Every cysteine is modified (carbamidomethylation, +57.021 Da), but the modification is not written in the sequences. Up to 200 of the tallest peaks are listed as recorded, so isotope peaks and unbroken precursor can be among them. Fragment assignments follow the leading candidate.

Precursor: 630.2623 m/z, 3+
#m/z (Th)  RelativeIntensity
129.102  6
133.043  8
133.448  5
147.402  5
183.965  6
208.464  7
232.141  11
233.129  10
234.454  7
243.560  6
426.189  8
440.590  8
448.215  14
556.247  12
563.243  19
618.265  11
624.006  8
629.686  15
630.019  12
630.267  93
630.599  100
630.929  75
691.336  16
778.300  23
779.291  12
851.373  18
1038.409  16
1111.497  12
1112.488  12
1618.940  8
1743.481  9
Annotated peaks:
ion	m/z
y(2)	232.14
y(4)	448.22
y(5)	563.24
y(6)	691.34
y(7)	851.37
y(7)^2	426.19
y(9)	1111.50
y(9)^2	556.25
b(5)	618.27
b(6)	778.30
b(8)	1038.41
p^3	630.27
imm(C(cam))	133.04
p^3 13C	630.60
p^3 13C2	630.93
First choice: REACTCPYCKDSEGR, 0.99
Mods: only the fixed ones | Elemental formula: C73H117N25O28S3 | Calculated monoisotopic mass: 1887.7662 Da | Precursor error: -0.6 ppm | Explained intensity: 76% | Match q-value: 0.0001 | Source protein: Transcription factor Sp1 (SP1, P08047) | Protein positions: 601-615 | Order not fixed by the main ion series: R1-T5, P7-Y8, S12-E13, G14-R15

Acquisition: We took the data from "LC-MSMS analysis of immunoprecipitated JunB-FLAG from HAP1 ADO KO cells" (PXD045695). Material from Homo sapiens was analysed. Conditions of this sample: strain: HAP1; material: cells; genotype: ADO knockout, transfected with JUNB-FLAG plasmid; health: chronic myelogenous leukemia derived cell line; treatment: non-targeting control siRNA; dose: 25 nM siRNA; medium: IMDM; extract: JUNB-FLAG immunoprecipitation (Flag-Trap), Arg-C digest. Spectra from Orbitrap Eclipse, fragmentation method HCD.